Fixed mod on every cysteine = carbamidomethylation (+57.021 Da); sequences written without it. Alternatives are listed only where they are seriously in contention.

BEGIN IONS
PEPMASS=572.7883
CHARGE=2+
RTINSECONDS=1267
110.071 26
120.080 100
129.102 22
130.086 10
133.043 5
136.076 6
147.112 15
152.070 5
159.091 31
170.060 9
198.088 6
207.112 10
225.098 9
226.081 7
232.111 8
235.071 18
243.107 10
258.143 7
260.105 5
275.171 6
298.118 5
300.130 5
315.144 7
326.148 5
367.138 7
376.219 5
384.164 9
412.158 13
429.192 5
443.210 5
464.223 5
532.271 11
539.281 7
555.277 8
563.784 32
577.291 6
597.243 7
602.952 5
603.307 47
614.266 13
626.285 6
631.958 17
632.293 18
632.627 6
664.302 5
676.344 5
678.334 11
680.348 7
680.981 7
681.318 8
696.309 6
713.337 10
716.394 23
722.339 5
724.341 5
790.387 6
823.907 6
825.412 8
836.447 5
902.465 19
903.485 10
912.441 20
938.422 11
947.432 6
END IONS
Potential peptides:
* QNWLAEQQK (confidence 99%)
Chemical formula: C50H77N15O16
Monoisotopic mass: 1143.5673 Da
Explained intensity: 36%
Protein's organism: Homo sapiens
Neutral mass: 1143.562 Da
Order not fixed by the main ion series: Q1-N2, E6-Q7
Fragment assignments: 603.31 y5; 563.78 prec-H2O++; 159.09 immonium W; 716.39 y6; 129.10 y1-H2O; 902.47 y7; 147.11 y1; 412.16 b3-NH3; 532.27 y4; 130.09 y1-NH3; 243.11 b2; 225.10 b2-H2O; 226.08 b2-NH3; 258.14 y2-NH3; 275.17 y2; 429.19 b3; 724.34 b6-H2O

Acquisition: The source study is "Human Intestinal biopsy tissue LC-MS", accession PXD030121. The biological source of the sample is Homo sapiens. Sample details: material: colon biopsy tissue; clinical group: severe ulcerative colitis; treatment: none (no infliximab history). Protein cleavage by trypsin. Fragmentation was carried out by HCD, with Orbitrap Exploris 480 as the instrument.